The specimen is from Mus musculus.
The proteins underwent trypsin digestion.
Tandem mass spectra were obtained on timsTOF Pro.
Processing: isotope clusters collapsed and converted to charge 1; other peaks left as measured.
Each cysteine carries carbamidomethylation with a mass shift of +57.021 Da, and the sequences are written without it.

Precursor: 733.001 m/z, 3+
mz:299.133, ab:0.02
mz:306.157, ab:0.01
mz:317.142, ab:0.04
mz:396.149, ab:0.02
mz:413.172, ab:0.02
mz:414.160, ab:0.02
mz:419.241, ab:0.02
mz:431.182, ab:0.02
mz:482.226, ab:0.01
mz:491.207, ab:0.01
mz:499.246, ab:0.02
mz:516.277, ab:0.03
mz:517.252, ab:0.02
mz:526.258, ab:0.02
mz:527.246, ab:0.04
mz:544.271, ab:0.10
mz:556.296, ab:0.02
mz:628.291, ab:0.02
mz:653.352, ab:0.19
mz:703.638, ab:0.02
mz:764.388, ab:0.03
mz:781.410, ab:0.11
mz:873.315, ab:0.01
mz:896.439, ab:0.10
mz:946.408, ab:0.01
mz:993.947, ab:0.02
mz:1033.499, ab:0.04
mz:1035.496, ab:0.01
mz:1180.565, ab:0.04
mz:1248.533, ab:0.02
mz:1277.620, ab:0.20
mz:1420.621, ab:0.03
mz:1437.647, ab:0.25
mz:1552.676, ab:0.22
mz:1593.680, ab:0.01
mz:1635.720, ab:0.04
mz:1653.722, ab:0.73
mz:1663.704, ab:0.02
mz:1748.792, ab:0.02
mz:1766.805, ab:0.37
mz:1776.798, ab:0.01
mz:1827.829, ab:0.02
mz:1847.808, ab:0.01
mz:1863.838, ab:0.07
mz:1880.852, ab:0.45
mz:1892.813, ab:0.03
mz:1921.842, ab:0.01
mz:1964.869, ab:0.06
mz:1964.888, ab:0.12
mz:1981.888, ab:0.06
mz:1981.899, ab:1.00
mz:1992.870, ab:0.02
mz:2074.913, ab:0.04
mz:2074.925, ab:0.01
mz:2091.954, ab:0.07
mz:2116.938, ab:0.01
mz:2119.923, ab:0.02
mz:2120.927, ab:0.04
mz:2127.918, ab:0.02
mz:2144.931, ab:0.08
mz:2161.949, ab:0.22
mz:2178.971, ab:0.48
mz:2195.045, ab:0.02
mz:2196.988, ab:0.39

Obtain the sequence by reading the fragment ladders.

Given a precursor m/z of 733.001 and a charge of 3+, the neutral mass equals 2195.981 Da.

y series from the C-terminal end, starting value H2O + H+ (19.018):
y2 306.157: +287.139 = a gap consistent with M + R, or T + W
y3 419.241: +113.084 = L/I
y4 556.296: +137.055 = H
y5 653.352: +97.056 = P
y6 781.410: +128.058 = Q
y7 896.439: +115.029 = D
y8 1033.499: +137.060 = H
y9 1180.565: +147.066 = F
y10 1277.620: +97.055 = P
y11 1437.647: +160.027 = C(+57.02)
y12 1552.676: +115.029 = D
y13 1653.722: +101.046 = T
y14 1766.805: +113.083 = L/I
y15 1880.852: +114.047 = N
y16 1981.899: +101.047 = T
Spacing between the final y ion and MH+: 215.09 = a gap consistent with N + T, or Q + S

The b series goes from the N-terminus, and its starting value is a proton (1.007):
b? 317.142: +316.135 = a gap consistent with C(+57.02) + R
b? 431.182: +114.040 = N
b? 544.271: +113.089 = L/I

Putting the steps together: <215.09>TNLTDCPFHDQPHL<287.139>. This is not a full sequence. Leu and Ile weigh the same, so both are written L.

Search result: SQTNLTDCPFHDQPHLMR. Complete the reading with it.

215.09 = SQ (calculated 215.091)
287.139 = MR (calculated 287.142)
Its calculated mass is 2195.984 Da, and the precursor gives 2195.981.

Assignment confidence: 99%
Identified fragments:
  306.157 y2
  419.241 y3
  556.296 y4
  653.352 y5
  781.410 y6
  896.439 y7
  1033.499 y8
  517.252 y8^2
  1180.565 y9
  1277.620 y10
  1437.647 y11
  1552.676 y12
  1653.722 y13
  1766.805 y14
  1880.852 y15
  1981.899 y16
  317.142 b3
  431.182 b4
  544.271 b5
  764.388 y6-NH3
  1420.621 y11-NH3
  1635.720 y13-H2O
  1748.792 y14-H2O
  1863.838 y15-NH3
  1964.869 y16-NH3
  2091.954 y17-H2O
  299.133 b3-H2O
  413.172 b4-H2O
  414.160 b4-NH3
  526.258 b5-H2O
  527.246 b5-NH3
  628.291 b6-NH3
  516.277 a5
  2196.988 precursor